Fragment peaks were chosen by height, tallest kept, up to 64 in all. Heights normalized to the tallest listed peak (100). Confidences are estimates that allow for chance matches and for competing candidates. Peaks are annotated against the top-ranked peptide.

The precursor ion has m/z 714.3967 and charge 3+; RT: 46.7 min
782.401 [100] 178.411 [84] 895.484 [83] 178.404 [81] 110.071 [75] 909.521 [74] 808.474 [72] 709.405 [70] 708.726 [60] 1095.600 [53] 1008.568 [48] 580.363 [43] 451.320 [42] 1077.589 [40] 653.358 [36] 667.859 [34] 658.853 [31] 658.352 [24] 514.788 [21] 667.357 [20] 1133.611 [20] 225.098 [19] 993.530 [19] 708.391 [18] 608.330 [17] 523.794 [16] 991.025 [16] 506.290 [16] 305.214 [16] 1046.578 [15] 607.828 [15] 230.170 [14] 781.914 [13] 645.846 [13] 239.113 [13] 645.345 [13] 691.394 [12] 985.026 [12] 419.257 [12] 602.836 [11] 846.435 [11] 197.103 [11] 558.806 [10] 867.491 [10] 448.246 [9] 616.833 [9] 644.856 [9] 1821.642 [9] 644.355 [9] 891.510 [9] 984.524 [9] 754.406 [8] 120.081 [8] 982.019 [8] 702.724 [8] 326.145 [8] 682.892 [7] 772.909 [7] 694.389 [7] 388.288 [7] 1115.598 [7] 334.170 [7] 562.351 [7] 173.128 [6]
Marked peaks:
| m/z | ion |
|---|---|
| 451.320 | y1+ +K[TMTpro] |
| 580.363 | y2+ +E |
| 709.405 | y3+ +E |
| 808.474 | y4+ +V |
| 909.521 | y5+ +T |
| 1046.578 | y6+ +H |
| 523.794 | y6++ |
| 1133.611 | y7+ +S |
| 419.257 | b1+ +[TMTpro]-N |
| 506.290 | b2+ +S |
| 653.358 | b3+ +F |
| 782.401 | b4+ +E |
| 895.484 | b5+ +L |
| 1008.568 | b6+ +L |
| 1095.600 | b7+ +S |
| 616.833 | b8++ +H |
| 667.357 | b9++ +T |
| 562.351 | y2-H2O+ |
| 691.394 | y3-H2O+ |
| 891.510 | y5-H2O+ |
| 514.788 | y6-H2O++ |
| 1115.598 | y7-H2O+ |
| 1077.589 | b7-H2O+ |
| 607.828 | b8-H2O++ |
| 658.352 | b9-H2O++ |
| 754.406 | a4+ |
| 867.491 | a5+ |
| 708.391 | parent-H2O+++ |
| 708.726 | parent-NH3+++ |
| 197.103 | int. SH-CO |
| 225.098 | int. SH |
| 239.113 | int. HT |
| 326.145 | int. SHT |
| 110.071 | Imm-H |
| 120.081 | Imm-F |
| 305.214 | tag ion |
| 608.330 | b8-H2O++ iso1 |
| 658.853 | b9-H2O++ iso1 |
Sequence: [TMTpro]-NSFELLSHTVEEK[TMTpro]
Confidence: 0.99
Modifications: a TMTpro tag on the N-terminus and a TMTpro tag on K13; Elemental formula: C83[13C]14H155N19[15N]4O30; Precursor mass error: +1.0 ppm; Explained intensity: 73%; Bonds covered: 12 of 12; Source protein: COP9 signalosome complex subunit 6 (COPS6, Q7L5N1); Species: Homo sapiens; Observed mass: 2140.168 Da; Specificity: one end was not made by the enzyme; Order not shown by the fragments: none

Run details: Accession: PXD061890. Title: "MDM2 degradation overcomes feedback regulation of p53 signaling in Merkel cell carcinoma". This one is from Homo sapiens. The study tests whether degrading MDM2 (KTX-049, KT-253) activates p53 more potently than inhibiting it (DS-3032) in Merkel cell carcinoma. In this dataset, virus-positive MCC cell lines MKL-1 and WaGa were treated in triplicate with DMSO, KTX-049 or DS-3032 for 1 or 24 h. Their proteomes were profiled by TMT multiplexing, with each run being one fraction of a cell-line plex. The proteins were cleaved with trypsin. Instrument and fragmentation method: Orbitrap Fusion Lumos, HCD.